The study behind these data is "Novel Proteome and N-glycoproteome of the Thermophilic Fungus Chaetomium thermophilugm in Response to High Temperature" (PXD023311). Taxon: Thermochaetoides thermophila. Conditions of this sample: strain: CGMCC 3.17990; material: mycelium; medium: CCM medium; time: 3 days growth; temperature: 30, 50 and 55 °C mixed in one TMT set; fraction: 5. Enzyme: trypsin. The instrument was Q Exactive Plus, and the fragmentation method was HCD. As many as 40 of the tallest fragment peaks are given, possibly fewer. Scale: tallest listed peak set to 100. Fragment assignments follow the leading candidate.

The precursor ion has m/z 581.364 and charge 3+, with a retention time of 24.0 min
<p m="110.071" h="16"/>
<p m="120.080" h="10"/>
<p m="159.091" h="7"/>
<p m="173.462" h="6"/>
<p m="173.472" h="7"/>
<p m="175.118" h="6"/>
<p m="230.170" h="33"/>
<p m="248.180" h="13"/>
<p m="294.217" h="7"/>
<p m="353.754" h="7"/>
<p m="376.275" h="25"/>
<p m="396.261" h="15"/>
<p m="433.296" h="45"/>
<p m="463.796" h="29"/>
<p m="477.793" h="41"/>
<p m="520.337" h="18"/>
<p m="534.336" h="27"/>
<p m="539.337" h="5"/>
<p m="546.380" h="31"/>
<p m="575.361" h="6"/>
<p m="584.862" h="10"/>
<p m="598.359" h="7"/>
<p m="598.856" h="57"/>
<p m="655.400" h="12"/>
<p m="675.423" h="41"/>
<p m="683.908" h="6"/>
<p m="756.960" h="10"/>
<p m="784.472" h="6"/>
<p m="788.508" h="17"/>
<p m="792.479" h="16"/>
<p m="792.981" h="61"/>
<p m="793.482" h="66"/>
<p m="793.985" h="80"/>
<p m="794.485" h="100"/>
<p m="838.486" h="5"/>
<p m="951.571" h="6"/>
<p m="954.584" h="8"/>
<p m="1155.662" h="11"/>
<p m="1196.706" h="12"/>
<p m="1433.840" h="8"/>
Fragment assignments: 376.275 -> y1+ +K(tmt), 433.296 -> y2+ +G, 546.380 -> y3+ +I, 675.423 -> y4+ +E, 788.508 -> y5+ +I, 951.571 -> y6+ +Y, 1155.662 -> y8+ +FG, 294.217 -> b1++ +(tmt)-K(tmt), 396.261 -> b3++ +FG, 954.584 -> b4+ +Y, 477.793 -> b4++, 534.336 -> b5++ +I, 1196.706 -> b6+ +E, 598.856 -> b6++, 655.400 -> b7++ +I, 683.908 -> b8++ +G, 575.361 -> parent-H2O+++, 120.080 -> imm F, 230.170 -> intact tag
Call: (tmt)-K(tmt)FGYIEIGK(tmt)
Certainty: 0.99
Mods: a TMT 6/10/11-plex tag on the N-terminus, a TMT 6/10/11-plex tag on K1 and a TMT 6/10/11-plex tag on K9
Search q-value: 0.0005
Organism: Chaetomium thermophilum
Order not fixed by the main ion series: F2-G3